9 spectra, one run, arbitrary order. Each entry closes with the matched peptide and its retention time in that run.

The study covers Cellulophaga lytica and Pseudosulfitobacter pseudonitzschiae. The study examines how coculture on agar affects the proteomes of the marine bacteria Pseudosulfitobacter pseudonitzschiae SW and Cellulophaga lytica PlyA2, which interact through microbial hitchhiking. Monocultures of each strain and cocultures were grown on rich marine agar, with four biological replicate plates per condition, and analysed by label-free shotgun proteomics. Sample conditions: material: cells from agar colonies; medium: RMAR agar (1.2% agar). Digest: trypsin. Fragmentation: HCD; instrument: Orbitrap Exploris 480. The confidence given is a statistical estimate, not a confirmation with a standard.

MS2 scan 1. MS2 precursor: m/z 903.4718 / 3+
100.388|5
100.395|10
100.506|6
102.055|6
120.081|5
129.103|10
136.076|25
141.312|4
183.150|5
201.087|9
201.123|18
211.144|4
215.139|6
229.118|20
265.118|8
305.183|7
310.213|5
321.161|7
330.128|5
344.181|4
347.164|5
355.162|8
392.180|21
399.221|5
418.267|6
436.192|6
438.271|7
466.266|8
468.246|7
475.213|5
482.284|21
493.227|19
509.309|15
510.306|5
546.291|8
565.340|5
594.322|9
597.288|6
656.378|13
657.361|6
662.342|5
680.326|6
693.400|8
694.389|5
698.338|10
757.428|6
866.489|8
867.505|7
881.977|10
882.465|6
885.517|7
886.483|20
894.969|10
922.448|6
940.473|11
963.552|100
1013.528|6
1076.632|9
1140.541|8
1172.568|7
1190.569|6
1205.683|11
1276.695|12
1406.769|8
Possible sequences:
1. DLYTPEQIETIEAEIPSTLFISAK - 99%
What each peak is:
100.388|5 [?]
100.395|10 [?]
100.506|6 [?]
102.055|6 [imm(E)]
120.081|5 [imm(F)]
129.103|10 [y1-H2O]
136.076|25 [imm(Y)]
141.312|4 [?]
183.150|5 [int. IP-CO]
201.087|9 [int. EA]
201.123|18 [a2]
211.144|4 [int. IP]
215.139|6 [int. TI]
229.118|20 [b2]
265.118|8 [int. YT]
305.183|7 [y3]
310.213|5 [?]
321.161|7 [?]
330.128|5 [int. EAE]
344.181|4 [int. IET]
347.164|5 [?]
355.162|8 [int. PEQ]
392.180|21 [b3]
399.221|5 [?]
418.267|6 [y4]
436.192|6 [?]
438.271|7 [?]
466.266|8 [?]
468.246|7 [int. PEQI]
475.213|5 [b4-H2O]
482.284|21 [y9++]
493.227|19 [b4]
509.309|15 [?]
510.306|5 [?]
546.291|8 [int. PSTLF]
565.340|5 [y5]
594.322|9 [?]
597.288|6 [int. PEQIE]
656.378|13 [?]
657.361|6 [?]
662.342|5 [?]
680.326|6 [?]
693.400|8 [?]
694.389|5 [y13-H2O++]
698.338|10 [int. PEQIET]
757.428|6 [?]
866.489|8 [y8]
867.505|7 [?]
881.977|10 [?]
882.465|6 [?]
885.517|7 [?]
886.483|20 [?]
894.969|10 [?]
922.448|6 [?]
940.473|11 [?]
963.552|100 [y9]
1013.528|6 [?]
1076.632|9 [y10]
1140.541|8 [?]
1172.568|7 [b10-H2O]
1190.569|6 [b10]
1205.683|11 [y11]
1276.695|12 [y12]
1406.769|8 [?]
tR = 53.6 min

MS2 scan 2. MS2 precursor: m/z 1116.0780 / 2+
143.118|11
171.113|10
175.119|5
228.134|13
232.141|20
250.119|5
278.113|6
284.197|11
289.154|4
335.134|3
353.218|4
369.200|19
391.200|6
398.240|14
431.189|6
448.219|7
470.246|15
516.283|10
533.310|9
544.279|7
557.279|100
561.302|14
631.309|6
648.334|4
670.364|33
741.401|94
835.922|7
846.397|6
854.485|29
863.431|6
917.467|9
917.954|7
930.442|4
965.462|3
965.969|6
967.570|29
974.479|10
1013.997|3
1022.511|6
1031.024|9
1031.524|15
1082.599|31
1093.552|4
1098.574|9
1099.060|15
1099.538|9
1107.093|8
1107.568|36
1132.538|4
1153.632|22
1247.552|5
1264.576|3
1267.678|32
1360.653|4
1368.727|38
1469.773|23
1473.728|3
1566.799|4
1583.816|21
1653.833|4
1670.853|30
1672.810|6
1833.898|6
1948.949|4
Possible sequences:
1. GILNYSNTTNADLIAISTHGR - 99%
What each peak is:
143.118|11 [a2]
171.113|10 [b2]
175.119|5 [y1]
228.134|13 [int. LN]
232.141|20 [y2]
250.119|5 [int. NY-CO]
278.113|6 [int. NY]
284.197|11 [b3]
289.154|4 [?]
335.134|3 [?]
353.218|4 [?]
369.200|19 [y3]
391.200|6 [int. LNY]
398.240|14 [b4]
431.189|6 [int. NTTN]
448.219|7 [?]
470.246|15 [y4]
516.283|10 [?]
533.310|9 [a5]
544.279|7 [b5-NH3]
557.279|100 [y5]
561.302|14 [b5]
631.309|6 [b6-NH3]
648.334|4 [b6]
670.364|33 [y6]
741.401|94 [y7]
835.922|7 [y16++]
846.397|6 [b8-NH3]
854.485|29 [y8]
863.431|6 [b8]
917.467|9 [y17++]
917.954|7 [?]
930.442|4 [?]
965.462|3 [?]
965.969|6 [y18-NH3++]
967.570|29 [y9]
974.479|10 [y18++]
1013.997|3 [?]
1022.511|6 [y19-NH3++]
1031.024|9 [y19++]
1031.524|15 [y19++ isotope]
1082.599|31 [y10]
1093.552|4 [?]
1098.574|9 [?]
1099.060|15 [?]
1099.538|9 [?]
1107.093|8 [?]
1107.568|36 [prec-NH3++]
1132.538|4 [b11-NH3]
1153.632|22 [y11]
1247.552|5 [b12-NH3]
1264.576|3 [b12]
1267.678|32 [y12]
1360.653|4 [?]
1368.727|38 [y13]
1469.773|23 [y14]
1473.728|3 [b14-NH3]
1566.799|4 [y15-NH3]
1583.816|21 [y15]
1653.833|4 [y16-NH3]
1670.853|30 [y16]
1672.810|6 [?]
1833.898|6 [y17]
1948.949|4 [?]
tR = 32.8 min

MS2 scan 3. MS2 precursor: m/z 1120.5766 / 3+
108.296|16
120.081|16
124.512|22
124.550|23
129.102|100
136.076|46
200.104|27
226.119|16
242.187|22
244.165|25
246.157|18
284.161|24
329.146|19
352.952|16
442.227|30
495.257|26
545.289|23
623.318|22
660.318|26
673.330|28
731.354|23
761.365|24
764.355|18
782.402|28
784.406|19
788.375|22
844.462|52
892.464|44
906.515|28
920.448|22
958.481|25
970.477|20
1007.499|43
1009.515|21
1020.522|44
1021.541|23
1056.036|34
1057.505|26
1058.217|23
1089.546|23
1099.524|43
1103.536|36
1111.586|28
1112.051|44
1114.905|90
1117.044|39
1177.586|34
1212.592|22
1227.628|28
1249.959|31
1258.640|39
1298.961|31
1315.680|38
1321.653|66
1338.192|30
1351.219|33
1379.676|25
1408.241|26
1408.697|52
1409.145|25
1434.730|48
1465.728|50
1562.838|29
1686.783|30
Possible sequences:
1. STLKDDALYELGNTYIKLGNEDLGLQAYNK - 99%
What each peak is:
108.296|16 [?]
120.081|16 [?]
124.512|22 [?]
124.550|23 [?]
129.102|100 [y1-H2O]
136.076|46 [imm(Y)]
200.104|27 [?]
226.119|16 [?]
242.187|22 [?]
244.165|25 [?]
246.157|18 [?]
284.161|24 [b3-H2O]
329.146|19 [?]
352.952|16 [?]
442.227|30 [?]
495.257|26 [y4]
545.289|23 [b5]
623.318|22 [y5]
660.318|26 [b6]
673.330|28 [?]
731.354|23 [b7]
761.365|24 [b14++]
764.355|18 [?]
782.402|28 [?]
784.406|19 [?]
788.375|22 [?]
844.462|52 [?]
892.464|44 [?]
906.515|28 [y8]
920.448|22 [?]
958.481|25 [?]
970.477|20 [?]
1007.499|43 [b9]
1009.515|21 [?]
1020.522|44 [?]
1021.541|23 [y9]
1056.036|34 [y19++]
1057.505|26 [?]
1058.217|23 [?]
1089.546|23 [?]
1099.524|43 [?]
1103.536|36 [?]
1111.586|28 [?]
1112.051|44 [?]
1114.905|90 [prec-NH3+++]
1117.044|39 [?]
1177.586|34 [?]
1212.592|22 [?]
1227.628|28 [b22++]
1249.959|31 [?]
1258.640|39 [y22++]
1298.961|31 [?]
1315.680|38 [?]
1321.653|66 [y12]
1338.192|30 [?]
1351.219|33 [?]
1379.676|25 [?]
1408.241|26 [?]
1408.697|52 [?]
1409.145|25 [?]
1434.730|48 [y13]
1465.728|50 [y26++]
1562.838|29 [y14]
1686.783|30 [?]
tR = 43.6 min

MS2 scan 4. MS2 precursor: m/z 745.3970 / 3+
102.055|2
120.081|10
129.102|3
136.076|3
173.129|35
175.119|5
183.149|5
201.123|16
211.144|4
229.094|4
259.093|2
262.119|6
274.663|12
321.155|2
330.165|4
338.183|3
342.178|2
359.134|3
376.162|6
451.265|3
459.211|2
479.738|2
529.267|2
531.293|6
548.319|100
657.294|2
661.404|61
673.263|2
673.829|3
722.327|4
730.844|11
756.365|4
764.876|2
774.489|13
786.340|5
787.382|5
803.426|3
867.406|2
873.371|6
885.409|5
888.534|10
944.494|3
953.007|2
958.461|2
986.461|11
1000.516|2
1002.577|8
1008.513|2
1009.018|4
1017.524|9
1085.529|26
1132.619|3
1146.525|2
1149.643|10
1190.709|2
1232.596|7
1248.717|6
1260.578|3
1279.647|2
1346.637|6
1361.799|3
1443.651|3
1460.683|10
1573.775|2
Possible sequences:
1. SLEEYNHLVFNNIIPIYR - 99%
What each peak is:
102.055|2 [imm(E)]
120.081|10 [imm(F)]
129.102|3 [?]
136.076|3 [imm(Y)]
173.129|35 [a2]
175.119|5 [y1]
183.149|5 [int. IP-CO]
201.123|16 [b2]
211.144|4 [int. IP]
229.094|4 [int. NN]
259.093|2 [int. EE]
262.119|6 [int. FN]
274.663|12 [y4++]
321.155|2 [y2-NH3]
330.165|4 [b3]
338.183|3 [y2]
342.178|2 [int. NNI]
359.134|3 [?]
376.162|6 [int. FNN]
451.265|3 [y3]
459.211|2 [b4]
479.738|2 [?]
529.267|2 [?]
531.293|6 [y4-NH3]
548.319|100 [y4]
657.294|2 [?]
661.404|61 [y5]
673.263|2 [?]
673.829|3 [b11++]
722.327|4 [b12-NH3++]
730.844|11 [b12++]
756.365|4 [?]
764.876|2 [?]
774.489|13 [y6]
786.340|5 [?]
787.382|5 [b13++]
803.426|3 [?]
867.406|2 [?]
873.371|6 [b7]
885.409|5 [?]
888.534|10 [y7]
944.494|3 [y15-NH3++]
953.007|2 [y15++]
958.461|2 [a8]
986.461|11 [b8]
1000.516|2 [?]
1002.577|8 [y8]
1008.513|2 [y16-H2O++]
1009.018|4 [y16-NH3++]
1017.524|9 [y16++]
1085.529|26 [b9]
1132.619|3 [y9-NH3]
1146.525|2 [?]
1149.643|10 [y9]
1190.709|2 [?]
1232.596|7 [b10]
1248.717|6 [y10]
1260.578|3 [?]
1279.647|2 [?]
1346.637|6 [b11]
1361.799|3 [y11]
1443.651|3 [b12-NH3]
1460.683|10 [b12]
1573.775|2 [b13]
tR = 41.9 min

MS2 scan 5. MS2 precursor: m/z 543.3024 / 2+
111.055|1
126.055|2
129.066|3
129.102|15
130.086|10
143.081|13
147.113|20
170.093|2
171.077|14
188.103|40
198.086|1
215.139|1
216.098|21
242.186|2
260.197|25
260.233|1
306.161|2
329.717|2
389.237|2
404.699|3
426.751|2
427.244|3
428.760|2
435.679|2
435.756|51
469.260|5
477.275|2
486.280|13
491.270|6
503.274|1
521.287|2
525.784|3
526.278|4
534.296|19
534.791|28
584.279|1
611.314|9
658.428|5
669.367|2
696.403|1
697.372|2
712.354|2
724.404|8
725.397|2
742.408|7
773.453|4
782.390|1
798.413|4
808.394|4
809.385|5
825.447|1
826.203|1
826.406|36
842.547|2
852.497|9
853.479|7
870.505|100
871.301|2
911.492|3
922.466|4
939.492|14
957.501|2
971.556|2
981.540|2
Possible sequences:
1. NTPDRIELK - 99%
What each peak is:
111.055|1 [?]
126.055|2 [?]
129.066|3 [?]
129.102|15 [y1-H2O]
130.086|10 [y1-NH3]
143.081|13 [?]
147.113|20 [y1]
170.093|2 [?]
171.077|14 [?]
188.103|40 [a2]
198.086|1 [b2-H2O]
215.139|1 [?]
216.098|21 [b2]
242.186|2 [y2-H2O]
260.197|25 [y2]
260.233|1 [?]
306.161|2 [?]
329.717|2 [y5++]
389.237|2 [y3]
404.699|3 [b7-H2O++]
426.751|2 [y7-H2O++]
427.244|3 [y7-NH3++]
428.760|2 [?]
435.679|2 [?]
435.756|51 [y7++]
469.260|5 [?]
477.275|2 [y8-H2O++]
486.280|13 [y8++]
491.270|6 [?]
503.274|1 [?]
521.287|2 [?]
525.784|3 [?]
526.278|4 [?]
534.296|19 [prec-H2O++]
534.791|28 [prec-NH3++]
584.279|1 [b5]
611.314|9 [int. PDRIE]
658.428|5 [y5]
669.367|2 [?]
696.403|1 [?]
697.372|2 [?]
712.354|2 [?]
724.404|8 [int. PDRIEL]
725.397|2 [?]
742.408|7 [?]
773.453|4 [y6]
782.390|1 [?]
798.413|4 [a7]
808.394|4 [b7-H2O]
809.385|5 [b7-NH3]
825.447|1 [?]
826.203|1 [?]
826.406|36 [b7]
842.547|2 [?]
852.497|9 [y7-H2O]
853.479|7 [y7-NH3]
870.505|100 [y7]
871.301|2 [?]
911.492|3 [a8]
922.466|4 [b8-NH3]
939.492|14 [b8]
957.501|2 [?]
971.556|2 [y8]
981.540|2 [?]
tR = 14.7 min

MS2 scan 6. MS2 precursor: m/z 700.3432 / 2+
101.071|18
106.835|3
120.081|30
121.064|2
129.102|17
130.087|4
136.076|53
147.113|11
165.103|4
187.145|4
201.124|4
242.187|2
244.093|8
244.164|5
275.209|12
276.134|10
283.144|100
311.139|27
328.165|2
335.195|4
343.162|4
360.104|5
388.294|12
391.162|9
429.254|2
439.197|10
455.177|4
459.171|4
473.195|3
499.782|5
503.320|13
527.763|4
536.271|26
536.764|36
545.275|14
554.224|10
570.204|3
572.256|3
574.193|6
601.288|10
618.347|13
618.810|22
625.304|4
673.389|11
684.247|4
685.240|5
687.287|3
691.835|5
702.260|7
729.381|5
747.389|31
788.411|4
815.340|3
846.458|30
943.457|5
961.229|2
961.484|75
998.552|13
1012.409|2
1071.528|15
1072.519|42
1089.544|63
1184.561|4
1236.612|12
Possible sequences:
1. YFQDVEDDIKK - 99%
What each peak is:
101.071|18 [imm(Q)]
106.835|3 [?]
120.081|30 [imm(F)]
121.064|2 [?]
129.102|17 [y1-H2O]
130.087|4 [y1-NH3]
136.076|53 [imm(Y)]
147.113|11 [y1]
165.103|4 [?]
187.145|4 [?]
201.124|4 [?]
242.187|2 [int. IK]
244.093|8 [int. QD]
244.164|5 [?]
275.209|12 [y2]
276.134|10 [int. FQ]
283.144|100 [a2]
311.139|27 [b2]
328.165|2 [?]
335.195|4 [?]
343.162|4 [int. QDV]
360.104|5 [int. EDD]
388.294|12 [y3]
391.162|9 [int. FQD]
429.254|2 [?]
439.197|10 [b3]
455.177|4 [?]
459.171|4 [int. DVED]
473.195|3 [?]
499.782|5 [?]
503.320|13 [y4]
527.763|4 [?]
536.271|26 [y9-H2O++]
536.764|36 [y9-NH3++]
545.275|14 [y9++]
554.224|10 [b4]
570.204|3 [?]
572.256|3 [?]
574.193|6 [?]
601.288|10 [?]
618.347|13 [y5]
618.810|22 [y10++]
625.304|4 [?]
673.389|11 [?]
684.247|4 [?]
685.240|5 [?]
687.287|3 [?]
691.835|5 [prec-NH3++]
702.260|7 [?]
729.381|5 [y6-H2O]
747.389|31 [y6]
788.411|4 [?]
815.340|3 [?]
846.458|30 [y7]
943.457|5 [?]
961.229|2 [?]
961.484|75 [y8]
998.552|13 [?]
1012.409|2 [?]
1071.528|15 [y9-H2O]
1072.519|42 [y9-NH3]
1089.544|63 [y9]
1184.561|4 [?]
1236.612|12 [y10]
Apparently also in the isolation window: VTSNPLDPQITSK/2 at m/z 700.38, with b2 (201.124), y3 (335.195), y6 (673.389), y7 (788.411), y9 (998.552)
tR = 22.8 min

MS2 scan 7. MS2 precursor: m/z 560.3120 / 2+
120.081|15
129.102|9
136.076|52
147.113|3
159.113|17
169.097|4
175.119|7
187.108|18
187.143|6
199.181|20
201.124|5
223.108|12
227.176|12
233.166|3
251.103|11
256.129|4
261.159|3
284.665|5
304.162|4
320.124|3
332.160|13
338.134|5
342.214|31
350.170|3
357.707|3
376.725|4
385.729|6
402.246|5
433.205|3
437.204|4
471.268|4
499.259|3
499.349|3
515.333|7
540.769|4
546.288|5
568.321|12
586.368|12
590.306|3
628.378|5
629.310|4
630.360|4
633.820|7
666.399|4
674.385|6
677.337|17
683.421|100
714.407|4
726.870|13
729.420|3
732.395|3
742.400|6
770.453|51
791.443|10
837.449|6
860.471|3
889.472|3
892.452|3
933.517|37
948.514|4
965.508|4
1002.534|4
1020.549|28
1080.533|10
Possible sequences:
1. VSYSPALNLR - 99%
What each peak is:
120.081|15 [?]
129.102|9 [?]
136.076|52 [imm(Y)]
147.113|3 [?]
159.113|17 [a2]
169.097|4 [b2-H2O]
175.119|7 [y1]
187.108|18 [b2]
187.143|6 [?]
199.181|20 [?]
201.124|5 [?]
223.108|12 [int. SY-CO]
227.176|12 [?]
233.166|3 [?]
251.103|11 [int. SY]
256.129|4 [int. SPA]
261.159|3 [?]
284.665|5 [?]
304.162|4 [?]
320.124|3 [int. SYS-H2O]
332.160|13 [b3-H2O]
338.134|5 [int. SYS]
342.214|31 [y6++]
350.170|3 [b3]
357.707|3 [?]
376.725|4 [y7-H2O++]
385.729|6 [y7++]
402.246|5 [y3]
433.205|3 [?]
437.204|4 [b4]
471.268|4 [?]
499.259|3 [?]
499.349|3 [?]
515.333|7 [y4]
540.769|4 [?]
546.288|5 [?]
568.321|12 [?]
586.368|12 [y5]
590.306|3 [?]
628.378|5 [?]
629.310|4 [?]
630.360|4 [?]
633.820|7 [?]
666.399|4 [y6-NH3]
674.385|6 [?]
677.337|17 [?]
683.421|100 [y6]
714.407|4 [?]
726.870|13 [?]
729.420|3 [?]
732.395|3 [?]
742.400|6 [?]
770.453|51 [y7]
791.443|10 [?]
837.449|6 [?]
860.471|3 [?]
889.472|3 [?]
892.452|3 [?]
933.517|37 [y8]
948.514|4 [?]
965.508|4 [?]
1002.534|4 [y9-H2O]
1020.549|28 [y9]
1080.533|10 [?]
tR = 26.7 min

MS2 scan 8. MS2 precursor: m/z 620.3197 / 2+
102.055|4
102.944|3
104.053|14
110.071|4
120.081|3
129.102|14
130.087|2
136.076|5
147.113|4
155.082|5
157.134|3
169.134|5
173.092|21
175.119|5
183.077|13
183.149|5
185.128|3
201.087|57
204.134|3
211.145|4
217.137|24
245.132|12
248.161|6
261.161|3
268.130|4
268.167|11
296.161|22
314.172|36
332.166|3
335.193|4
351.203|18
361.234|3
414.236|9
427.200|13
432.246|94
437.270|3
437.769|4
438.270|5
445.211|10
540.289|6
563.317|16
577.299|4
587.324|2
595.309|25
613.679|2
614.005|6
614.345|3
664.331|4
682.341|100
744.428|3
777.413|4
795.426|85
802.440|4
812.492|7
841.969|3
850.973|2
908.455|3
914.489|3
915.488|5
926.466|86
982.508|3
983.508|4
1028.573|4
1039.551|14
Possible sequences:
1. EAIMISYPSTK - 99%
What each peak is:
102.055|4 [a1]
102.944|3 [?]
104.053|14 [imm(M)]
110.071|4 [?]
120.081|3 [?]
129.102|14 [y1-H2O]
130.087|2 [y1-NH3]
136.076|5 [imm(Y)]
147.113|4 [y1]
155.082|5 [?]
157.134|3 [int. AI-CO]
169.134|5 [?]
173.092|21 [a2]
175.119|5 [?]
183.077|13 [b2-H2O]
183.149|5 [?]
185.128|3 [int. AI]
201.087|57 [b2]
204.134|3 [?]
211.145|4 [?]
217.137|24 [int. IM-CO]
245.132|12 [int. IM]
248.161|6 [y2]
261.161|3 [?]
268.130|4 [?]
268.167|11 [?]
296.161|22 [b3-H2O]
314.172|36 [b3]
332.166|3 [int. MIS]
335.193|4 [y3]
351.203|18 [?]
361.234|3 [?]
414.236|9 [y4-H2O]
427.200|13 [b4-H2O]
432.246|94 [y4]
437.270|3 [?]
437.769|4 [?]
438.270|5 [?]
445.211|10 [b4]
540.289|6 [b5-H2O]
563.317|16 [?]
577.299|4 [y5-H2O]
587.324|2 [?]
595.309|25 [y5]
613.679|2 [?]
614.005|6 [?]
614.345|3 [?]
664.331|4 [y6-H2O]
682.341|100 [y6]
744.428|3 [?]
777.413|4 [y7-H2O]
795.426|85 [y7]
802.440|4 [?]
812.492|7 [?]
841.969|3 [?]
850.973|2 [?]
908.455|3 [y8-H2O]
914.489|3 [?]
915.488|5 [?]
926.466|86 [y8]
982.508|3 [?]
983.508|4 [?]
1028.573|4 [?]
1039.551|14 [y9]
tR = 27.0 min

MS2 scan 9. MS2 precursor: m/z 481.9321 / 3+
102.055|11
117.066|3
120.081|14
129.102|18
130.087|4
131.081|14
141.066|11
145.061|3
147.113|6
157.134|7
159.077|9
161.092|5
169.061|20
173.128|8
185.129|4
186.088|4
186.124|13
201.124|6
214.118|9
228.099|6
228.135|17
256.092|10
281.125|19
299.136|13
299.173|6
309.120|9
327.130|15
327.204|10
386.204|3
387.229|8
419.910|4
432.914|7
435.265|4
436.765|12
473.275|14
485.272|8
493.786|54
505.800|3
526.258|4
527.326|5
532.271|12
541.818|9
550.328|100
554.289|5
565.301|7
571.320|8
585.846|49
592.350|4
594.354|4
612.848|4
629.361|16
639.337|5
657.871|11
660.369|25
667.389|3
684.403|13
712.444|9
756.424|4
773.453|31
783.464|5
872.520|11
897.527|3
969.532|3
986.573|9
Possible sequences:
1. EGSALNVIKKENAA - 99%
What each peak is:
102.055|11 [a1]
117.066|3 [int. GS-CO]
120.081|14 [?]
129.102|18 [?]
130.087|4 [?]
131.081|14 [?]
141.066|11 [?]
145.061|3 [int. GS]
147.113|6 [?]
157.134|7 [int. AL-CO]
159.077|9 [a2]
161.092|5 [y2]
169.061|20 [b2-H2O]
173.128|8 [?]
185.129|4 [int. AL]
186.088|4 [int. NA]
186.124|13 [int. NV-CO]
201.124|6 [?]
214.118|9 [int. NV]
228.099|6 [?]
228.135|17 [int. LN]
256.092|10 [b3-H2O]
281.125|19 [?]
299.136|13 [?]
299.173|6 [int. ALN]
309.120|9 [?]
327.130|15 [b4-H2O]
327.204|10 [int. LNV]
386.204|3 [int. SALN]
387.229|8 [y7++]
419.910|4 [y12+++]
432.914|7 [?]
435.265|4 [?]
436.765|12 [y8++]
473.275|14 [?]
485.272|8 [y9-NH3++]
493.786|54 [y9++]
505.800|3 [?]
526.258|4 [?]
527.326|5 [?]
532.271|12 [y5]
541.818|9 [y10-NH3++]
550.328|100 [y10++]
554.289|5 [?]
565.301|7 [?]
571.320|8 [?]
585.846|49 [y11++]
592.350|4 [?]
594.354|4 [?]
612.848|4 [?]
629.361|16 [y12++]
639.337|5 [?]
657.871|11 [y13++]
660.369|25 [y6]
667.389|3 [?]
684.403|13 [?]
712.444|9 [?]
756.424|4 [y7-NH3]
773.453|31 [y7]
783.464|5 [?]
872.520|11 [y8]
897.527|3 [?]
969.532|3 [y9-NH3]
986.573|9 [y9]
tR = 17.3 min